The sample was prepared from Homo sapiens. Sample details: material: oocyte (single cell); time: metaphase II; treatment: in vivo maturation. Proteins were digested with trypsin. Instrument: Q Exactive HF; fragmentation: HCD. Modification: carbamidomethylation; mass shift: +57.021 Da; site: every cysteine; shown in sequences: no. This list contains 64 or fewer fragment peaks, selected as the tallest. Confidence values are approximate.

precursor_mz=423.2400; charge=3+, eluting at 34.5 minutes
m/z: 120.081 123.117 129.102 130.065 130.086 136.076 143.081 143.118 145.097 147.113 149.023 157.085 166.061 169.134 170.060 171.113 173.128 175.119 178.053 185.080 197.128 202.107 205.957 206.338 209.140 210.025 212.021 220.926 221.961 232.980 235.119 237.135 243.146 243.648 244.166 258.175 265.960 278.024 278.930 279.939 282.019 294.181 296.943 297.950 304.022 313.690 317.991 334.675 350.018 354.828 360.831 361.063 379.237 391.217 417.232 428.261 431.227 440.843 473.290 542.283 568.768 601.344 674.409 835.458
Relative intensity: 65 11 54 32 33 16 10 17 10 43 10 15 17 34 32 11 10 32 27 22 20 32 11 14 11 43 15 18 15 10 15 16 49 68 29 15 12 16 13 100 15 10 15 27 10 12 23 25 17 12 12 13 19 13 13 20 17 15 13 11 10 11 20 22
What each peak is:
147.113	y1+
294.181	y2+
601.344	y5+
835.458	y7+
197.128	b2+
431.227	b8++
129.102	y1-H2O+
130.086	y1-NH3+
169.134	a2+
417.232	prec-H2O+++
120.081	imm(F)
Assignment: PVVHPHGHIFK (fairly confident, 85%); else other (doubtful, 15%)
Mods: none
Matched intensity: 23%
Organism: Homo sapiens
Measured neutral mass: 1266.698 Da
Specificity: one end was not made by the enzyme